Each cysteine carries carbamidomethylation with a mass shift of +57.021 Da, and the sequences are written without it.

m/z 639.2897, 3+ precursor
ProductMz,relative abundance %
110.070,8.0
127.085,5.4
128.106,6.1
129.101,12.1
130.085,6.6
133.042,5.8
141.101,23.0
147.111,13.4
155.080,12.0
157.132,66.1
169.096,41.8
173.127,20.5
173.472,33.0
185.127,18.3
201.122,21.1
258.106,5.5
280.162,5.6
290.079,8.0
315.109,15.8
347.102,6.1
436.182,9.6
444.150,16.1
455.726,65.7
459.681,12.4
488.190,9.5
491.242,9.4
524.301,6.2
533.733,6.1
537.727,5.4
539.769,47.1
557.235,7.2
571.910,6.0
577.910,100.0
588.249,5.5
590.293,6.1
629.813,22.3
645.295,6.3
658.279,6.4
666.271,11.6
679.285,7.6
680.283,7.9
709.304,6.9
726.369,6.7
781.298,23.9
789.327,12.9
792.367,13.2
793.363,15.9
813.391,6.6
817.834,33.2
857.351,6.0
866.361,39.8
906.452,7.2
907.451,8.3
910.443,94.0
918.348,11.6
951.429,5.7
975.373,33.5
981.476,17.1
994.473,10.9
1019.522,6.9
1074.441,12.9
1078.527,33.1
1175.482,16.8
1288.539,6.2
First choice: AIPGCELTVGHDTECEK, probability 0.99
Molecular formula: C78H126N22O30S2 | Error: +1.1 ppm | Bond coverage: 12 of 16 | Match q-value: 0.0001 | Precursor neutral mass: 1914.847 Da
Peaks accounted for:
ion	m/z
y_1 +K	147.11
y_3 +CE	436.18
y_5 +TE	666.27
y_6 +D	781.30
y_7 +H	918.35
y_7^2	459.68
y_8 +G	975.37
y_8^2	488.19
y_9 +V	1074.44
y_9^2	537.73
y_10 +T	1175.48
y_10^2	588.25
y_12^2 +EL	709.30
y_13^2 +C	789.33
y_14^2 +G	817.83
y_15^2 +P	866.36
y_15^3	577.91
b_2 +AI	185.13
y_1-H2O	129.10
y_1-NH3	130.09
y_15-H2O^2	857.35
a_2	157.13
int PGC	315.11
int GCE	347.10
int PGCE	444.15
int PGCEL	557.24
int PGCELT	658.28
immonium H	110.07
immonium C(cam)	133.04
Further peaks fit a co-eluting peptide: VTPAPSSDYTLK, 2+, precursor 639.83. Ions: b_2 201.12, y_4 524.30, y_7 813.39, y_8 910.44, y_9 981.48, y_10 1078.53

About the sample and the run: Taxon: Labeo rohita. Sample conditions: material: intestine tissue; treatment: vehicle (PBS injection); time: 48 hours post infection. The digesting enzyme was trypsin. The instrument in this experiment was Orbitrap Fusion; ions were fragmented by HCD.